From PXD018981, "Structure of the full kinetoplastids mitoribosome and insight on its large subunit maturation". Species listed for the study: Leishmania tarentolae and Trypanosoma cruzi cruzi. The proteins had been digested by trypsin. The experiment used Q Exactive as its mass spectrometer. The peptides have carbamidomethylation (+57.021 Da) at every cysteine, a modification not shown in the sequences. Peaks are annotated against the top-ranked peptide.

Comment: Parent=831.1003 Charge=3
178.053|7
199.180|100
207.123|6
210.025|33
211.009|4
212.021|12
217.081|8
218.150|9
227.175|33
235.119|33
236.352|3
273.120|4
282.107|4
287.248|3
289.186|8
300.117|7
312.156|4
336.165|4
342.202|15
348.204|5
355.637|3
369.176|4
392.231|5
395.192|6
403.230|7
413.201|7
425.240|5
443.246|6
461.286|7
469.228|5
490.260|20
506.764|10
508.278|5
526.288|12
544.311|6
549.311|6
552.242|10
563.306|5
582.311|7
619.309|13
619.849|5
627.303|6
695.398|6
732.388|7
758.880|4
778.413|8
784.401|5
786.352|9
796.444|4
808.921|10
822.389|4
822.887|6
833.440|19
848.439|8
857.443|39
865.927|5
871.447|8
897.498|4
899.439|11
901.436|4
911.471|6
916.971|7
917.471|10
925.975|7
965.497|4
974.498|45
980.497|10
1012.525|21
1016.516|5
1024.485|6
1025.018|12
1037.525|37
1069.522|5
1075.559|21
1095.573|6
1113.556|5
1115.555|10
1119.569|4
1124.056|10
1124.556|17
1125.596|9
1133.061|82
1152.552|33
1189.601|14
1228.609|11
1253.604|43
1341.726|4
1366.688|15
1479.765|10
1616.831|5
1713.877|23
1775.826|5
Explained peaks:
y2+ +AK	218.15
y3+ +A	289.19
y4+ +N	403.23
y5+ +S	490.26
y6+ +E	619.31
y7+ +L	732.39
y8+ +T	833.44
y9+ +F	980.50
y10+ +G	1037.53
y11+ +N(+0.98)	1152.55
y12+ +T	1253.60
y12++	627.30
y13+ +L	1366.69
y14+ +L	1479.77
y15+ +H	1616.83
y15++	808.92
y16+ +P	1713.88
y16++	857.44
y17++ +H	925.98
y18++ +P	974.50
y19++ +T	1025.02
y20++ +T	1075.56
y21++ +D	1133.06
y22++ +L	1189.60
b2+ +LL	227.18
b3+ +D	342.20
b4+ +T	443.25
b7+ +TPH	778.41
b9+ +PH	1012.53
b9++	506.76
b10+ +L	1125.60
b10++	563.31
b11++ +L	619.85
y16-H2O++	848.44
y17-H2O++	916.97
y17-NH3++	917.47
y18-H2O++	965.50
y19-NH3++	1016.52
y21-H2O++	1124.06
y21-NH3++	1124.56
b4-H2O+	425.24
b5-H2O+	526.29
b16-H2O++	871.45
a2+	199.18
internal-PH-CO	207.12
internal-DT	217.08
internal-PH	235.12
internal-SNA	273.12
internal-TPH	336.17
internal-PHL	348.20
internal-PHLL	461.29
internal-PHPH	469.23
internal-PHPHL	582.31
internal-PHPHLL	695.40
Top candidate: LLDTTPHPHLLTN(+0.98)GFTLESNAAK
Probability correct: 99%
Monoisotopic mass: 2490.2755 Da | Mass error: +1.5 ppm | Bond coverage: 21 of 22 | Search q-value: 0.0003 | Order taken from the database: A22-K23